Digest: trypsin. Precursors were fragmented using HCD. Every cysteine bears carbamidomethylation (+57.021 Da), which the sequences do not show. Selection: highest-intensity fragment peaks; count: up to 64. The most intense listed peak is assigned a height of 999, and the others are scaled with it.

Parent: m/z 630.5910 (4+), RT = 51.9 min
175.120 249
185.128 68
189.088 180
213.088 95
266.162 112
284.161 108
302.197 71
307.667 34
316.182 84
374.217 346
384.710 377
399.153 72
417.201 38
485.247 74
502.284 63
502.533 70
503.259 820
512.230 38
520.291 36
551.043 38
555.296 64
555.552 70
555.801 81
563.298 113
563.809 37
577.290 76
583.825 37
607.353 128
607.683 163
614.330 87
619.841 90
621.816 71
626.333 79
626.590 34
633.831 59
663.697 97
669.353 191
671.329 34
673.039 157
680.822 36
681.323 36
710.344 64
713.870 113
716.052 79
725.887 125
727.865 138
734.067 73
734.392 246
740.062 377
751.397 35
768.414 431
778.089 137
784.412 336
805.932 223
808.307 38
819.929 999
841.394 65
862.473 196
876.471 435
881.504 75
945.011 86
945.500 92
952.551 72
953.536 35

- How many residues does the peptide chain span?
  Number of residues: 22.

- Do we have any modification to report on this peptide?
  None to report.

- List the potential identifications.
  STLPDADREREAILAIHKEAQR
Estimated confidence: 0.99
Next best: n/a

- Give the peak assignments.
  175.120: y1 +R, 374.217: y3 +AQ, 503.259: y4 +E, 316.182: y5 2+ +K, 768.414: y6 +H, 384.710: y6 2+, 881.504: y7 +I, 607.353: y15 3+, 740.062: y19 3+, 555.296: y19 4+, 189.088: b2 +ST, 671.329: b12 2+, 727.865: b13 2+ +I, 784.412: b14 2+ +L, 819.929: b15 2+ +A, 876.471: b16 2+ +I, 945.011: b17 2+ +H, 673.039: b18 3+ +K, 716.052: b19 3+ +E, 485.247: y4-H2O, 614.330: y5-NH3, 307.667: y5-NH3 2+, 751.397: y6-NH3, 284.161: b3-H2O, 626.333: p-NH3 4+, 185.128: internal-AI, 213.088: internal-PD, 266.162: internal-HK, 399.153: internal-PDAD, 555.552: y19 4+ iso1, 555.801: y19 4+ iso2, 607.683: y15 3+ iso1